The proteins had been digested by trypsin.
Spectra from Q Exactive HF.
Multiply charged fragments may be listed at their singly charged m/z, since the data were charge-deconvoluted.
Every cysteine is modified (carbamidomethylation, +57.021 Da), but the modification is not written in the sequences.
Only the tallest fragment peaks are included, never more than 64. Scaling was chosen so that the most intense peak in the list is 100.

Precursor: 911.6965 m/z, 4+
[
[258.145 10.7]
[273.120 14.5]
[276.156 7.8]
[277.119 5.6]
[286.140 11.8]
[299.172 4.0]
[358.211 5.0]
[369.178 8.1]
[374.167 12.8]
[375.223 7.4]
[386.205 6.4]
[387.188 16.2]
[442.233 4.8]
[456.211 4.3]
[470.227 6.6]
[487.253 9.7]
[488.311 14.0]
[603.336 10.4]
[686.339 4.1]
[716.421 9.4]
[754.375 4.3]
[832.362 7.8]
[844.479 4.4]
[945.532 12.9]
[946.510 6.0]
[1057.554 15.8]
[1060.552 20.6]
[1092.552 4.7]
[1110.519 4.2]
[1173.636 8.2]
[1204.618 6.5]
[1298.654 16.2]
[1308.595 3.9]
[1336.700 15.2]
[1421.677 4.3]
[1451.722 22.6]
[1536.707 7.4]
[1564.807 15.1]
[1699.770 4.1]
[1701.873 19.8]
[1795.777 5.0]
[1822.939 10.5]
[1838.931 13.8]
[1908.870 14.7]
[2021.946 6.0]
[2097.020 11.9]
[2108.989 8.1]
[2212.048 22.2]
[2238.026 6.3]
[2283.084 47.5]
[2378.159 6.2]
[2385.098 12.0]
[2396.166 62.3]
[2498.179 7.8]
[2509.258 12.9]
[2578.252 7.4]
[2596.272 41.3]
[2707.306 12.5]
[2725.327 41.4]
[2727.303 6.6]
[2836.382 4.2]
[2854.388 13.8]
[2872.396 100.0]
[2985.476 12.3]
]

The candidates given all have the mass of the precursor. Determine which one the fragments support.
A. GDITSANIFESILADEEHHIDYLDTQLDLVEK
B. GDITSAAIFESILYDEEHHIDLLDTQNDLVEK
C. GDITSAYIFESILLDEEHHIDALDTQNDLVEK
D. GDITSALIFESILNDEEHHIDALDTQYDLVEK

Chosen: A (GDITSANIFESILADEEHHIDYLDTQLDLVEK).

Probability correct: 99%
Interpreted peaks: y(24) 2872.40, y(20) 2396.17, y(19) 2283.08, y(23) 2725.33, y(22) 2596.27, y(12) 1451.72, y(18) 2212.05, y(9) 1060.55, y(14) 1701.87, y(22)^2+ 1298.65, b(4) 387.19, y(11) 1336.70, y(13) 1564.81, internal SAN 273.12, y(4) 488.31, y(24)-H2O 2854.39, y(15) 1838.93, y(8) 945.53, y(21) 2509.26, internal TSAN 374.17, y(23)-H2O 2707.31, y(25) 2985.48, y(17) 2097.02, b(3) 286.14, a(3) 258.15, y(5) 603.34, y(6) 716.42, y(10) 1173.64, b(4)-H2O 369.18, y(2) 276.16, y(3) 375.22, y(22)-H2O 2578.25, internal SANI 386.21, y(20)-H2O 2378.16, internal FE 277.12, y(7) 844.48, b(8)-H2O 754.38, b(5)-H2O 456.21, internal ANI 299.17